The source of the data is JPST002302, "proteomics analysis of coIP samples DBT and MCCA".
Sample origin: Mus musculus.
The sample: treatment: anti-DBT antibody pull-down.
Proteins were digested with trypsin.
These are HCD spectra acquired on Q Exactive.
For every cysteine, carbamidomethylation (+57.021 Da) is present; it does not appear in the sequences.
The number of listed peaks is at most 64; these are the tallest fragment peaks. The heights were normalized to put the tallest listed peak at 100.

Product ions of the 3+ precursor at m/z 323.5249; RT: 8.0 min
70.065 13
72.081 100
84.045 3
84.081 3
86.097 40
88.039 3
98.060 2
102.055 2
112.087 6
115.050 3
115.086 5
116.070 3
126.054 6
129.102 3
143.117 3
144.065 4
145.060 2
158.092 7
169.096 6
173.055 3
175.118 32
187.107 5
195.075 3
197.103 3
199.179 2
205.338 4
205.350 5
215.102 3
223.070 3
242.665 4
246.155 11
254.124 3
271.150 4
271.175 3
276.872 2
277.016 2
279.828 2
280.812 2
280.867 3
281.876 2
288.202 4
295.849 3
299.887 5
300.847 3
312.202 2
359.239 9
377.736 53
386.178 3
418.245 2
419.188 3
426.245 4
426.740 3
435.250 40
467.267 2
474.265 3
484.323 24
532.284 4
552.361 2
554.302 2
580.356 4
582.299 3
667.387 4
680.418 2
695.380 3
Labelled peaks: immonium P 70.065; immonium V 72.081; immonium L/I 86.097; immonium D 88.039; immonium R-NH3 112.087; int. GG 115.050; int. DG-CO 145.060; y1-NH3 158.092; int. DG 173.055; y1 175.118; a2 187.107; b2 215.102; y4++ 242.665; int. GGR 271.150; y2-NH3 271.175; y2 288.202; y5-NH3++ 312.202; y7++ 377.736; int. DGGR 386.178; y8-H2O++ 426.245; y8-NH3++ 426.740; y8++ 435.250; y4 484.323; a6 554.302; b6 582.299; y6-NH3 680.418
Putative IDs:
1. VDGGRPVLR: 99%
Modified residues: none | Mass error: -3.5 ppm | Bonds covered: 6 of 8 | Species: Mus musculus